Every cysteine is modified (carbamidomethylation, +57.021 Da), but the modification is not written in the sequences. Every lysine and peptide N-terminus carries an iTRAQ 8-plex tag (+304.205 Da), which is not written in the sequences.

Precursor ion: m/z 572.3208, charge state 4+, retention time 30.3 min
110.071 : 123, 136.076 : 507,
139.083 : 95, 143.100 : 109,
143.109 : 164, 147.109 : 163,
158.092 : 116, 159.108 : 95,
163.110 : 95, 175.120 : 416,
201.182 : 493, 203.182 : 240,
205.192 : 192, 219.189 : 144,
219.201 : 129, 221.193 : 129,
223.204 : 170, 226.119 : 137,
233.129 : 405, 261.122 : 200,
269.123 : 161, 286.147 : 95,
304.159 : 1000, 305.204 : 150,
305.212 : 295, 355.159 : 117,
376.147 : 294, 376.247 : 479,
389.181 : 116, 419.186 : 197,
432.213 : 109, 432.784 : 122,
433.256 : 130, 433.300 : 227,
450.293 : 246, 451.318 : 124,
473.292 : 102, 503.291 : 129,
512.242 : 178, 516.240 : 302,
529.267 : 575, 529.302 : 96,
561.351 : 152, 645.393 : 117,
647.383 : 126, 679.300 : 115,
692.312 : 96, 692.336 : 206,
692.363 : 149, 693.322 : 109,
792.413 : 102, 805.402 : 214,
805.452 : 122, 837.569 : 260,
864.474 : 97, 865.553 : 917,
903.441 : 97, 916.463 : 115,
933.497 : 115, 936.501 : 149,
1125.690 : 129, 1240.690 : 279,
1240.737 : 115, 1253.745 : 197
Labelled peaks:
mz,ion
136.076,Imm-Y
158.092,y1-NH3+
175.120,y1+
286.147,y2-H2O+
304.159,y2+
305.212,intact tag
355.159,internal PQE
376.247,b1+
389.181,internal YPQ
432.213,y3+
512.242,y4-NH3+
529.267,y4+
692.336,y5+
837.569,a3+
916.463,y7-NH3+
933.497,y7+
1125.690,b5+
1240.737,b6+
Peptide call: AGKPYDLQIYPQER, 99%
Modifications: only the fixed ones | Calculated mass: 2285.2629 Da | Error: -3.9 ppm | Intensity explained: 37% | Cleavages seen: 9 of 13 | Protein: dipeptidyl-peptidase IV (DPP8, A0ABI7YAX5) | Residues: 851-864 | Taxon: Felis catus | Neutral mass: 2285.254 Da

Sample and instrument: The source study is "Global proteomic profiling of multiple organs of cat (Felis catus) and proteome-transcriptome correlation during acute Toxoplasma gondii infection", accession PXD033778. The origin of the sample is Felis catus. Recorded for this sample: time: 7 days post-infection. Protein digestion was performed with trypsin. Spectra from TripleTOF 5600.